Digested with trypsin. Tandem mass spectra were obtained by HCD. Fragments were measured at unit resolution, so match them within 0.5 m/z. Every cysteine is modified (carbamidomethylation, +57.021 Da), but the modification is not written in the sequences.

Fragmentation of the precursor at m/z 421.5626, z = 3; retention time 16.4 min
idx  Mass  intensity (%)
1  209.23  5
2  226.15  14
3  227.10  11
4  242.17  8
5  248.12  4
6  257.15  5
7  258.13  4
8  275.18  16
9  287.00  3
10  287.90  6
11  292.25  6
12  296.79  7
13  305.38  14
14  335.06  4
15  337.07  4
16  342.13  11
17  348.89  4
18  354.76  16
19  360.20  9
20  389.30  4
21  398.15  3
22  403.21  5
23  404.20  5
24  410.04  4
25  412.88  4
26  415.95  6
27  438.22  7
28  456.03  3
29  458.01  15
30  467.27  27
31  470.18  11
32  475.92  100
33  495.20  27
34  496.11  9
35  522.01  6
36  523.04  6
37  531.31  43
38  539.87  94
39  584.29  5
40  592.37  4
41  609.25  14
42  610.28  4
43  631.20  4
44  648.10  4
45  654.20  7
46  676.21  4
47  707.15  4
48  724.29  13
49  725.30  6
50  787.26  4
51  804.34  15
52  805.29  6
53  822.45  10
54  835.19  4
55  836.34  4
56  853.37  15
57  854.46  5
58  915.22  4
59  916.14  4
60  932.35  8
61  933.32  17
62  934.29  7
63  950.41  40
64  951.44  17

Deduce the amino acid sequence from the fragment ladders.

With a charge of 3+, the precursor at m/z 421.5626 amounts to 1261.666 Da as a neutral molecule.

y series from the C-terminal end, starting value H2O + H+ (19.018):
y2 275.18: +256.16 = maybe K/Q + K/Q
y3 438.22: +163.04 = Y
y4 495.20: +56.98 = G
y5 609.25: +114.05 = N
y6 724.29: +115.04 = D
y7 853.37: +129.08 = E
y8 950.41: +97.04 = P
The last y ion falls 312.26 short of MH+, which corresponds to maybe R + R

Result: {312.26}PEDNGY{256.16}, incomplete where a mass is shown.

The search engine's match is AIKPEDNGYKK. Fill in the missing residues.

312.26 = AIK (calculated 312.216)
256.16 = KK (calculated 256.190)
Peptide mass: 1261.667 Da (calculated).

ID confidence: firm, 99%
Fragment assignments: 275.18 is y2; 438.22 is y3; 495.20 is y4; 248.12 is y4++; 609.25 is y5; 305.38 is y5++; 724.29 is y6; 853.37 is y7; 950.41 is y8; 475.92 is y8++; 539.87 is y9++; 360.20 is y9+++; 654.20 is b6; 257.15 is y2-H2O; 836.34 is y7-NH3; 932.35 is y8-H2O; 496.11 is y4 iso1; 610.28 is y5 iso1; 725.30 is y6 iso1; 854.46 is y7 iso1; 951.44 is y8 iso1